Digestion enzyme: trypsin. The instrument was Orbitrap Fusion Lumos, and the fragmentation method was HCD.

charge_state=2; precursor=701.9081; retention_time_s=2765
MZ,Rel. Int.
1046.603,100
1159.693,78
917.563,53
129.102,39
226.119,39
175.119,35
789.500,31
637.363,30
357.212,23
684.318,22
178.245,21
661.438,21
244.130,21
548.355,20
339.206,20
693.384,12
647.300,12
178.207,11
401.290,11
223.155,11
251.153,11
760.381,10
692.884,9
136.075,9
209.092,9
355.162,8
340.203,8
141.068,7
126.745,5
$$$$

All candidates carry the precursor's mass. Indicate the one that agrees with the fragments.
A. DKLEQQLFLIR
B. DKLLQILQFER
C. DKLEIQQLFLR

A.

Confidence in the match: 99%
Annotated peaks: 175.119 -> y1, 401.290 -> y3, 548.355 -> y4, 661.438 -> y5, 789.500 -> y6, 917.563 -> y7, 1046.603 -> y8, 1159.693 -> y9, 244.130 -> b2, 357.212 -> b3, 226.119 -> b2-H2O, 339.206 -> b3-H2O, 693.384 -> precursor-NH3(2+)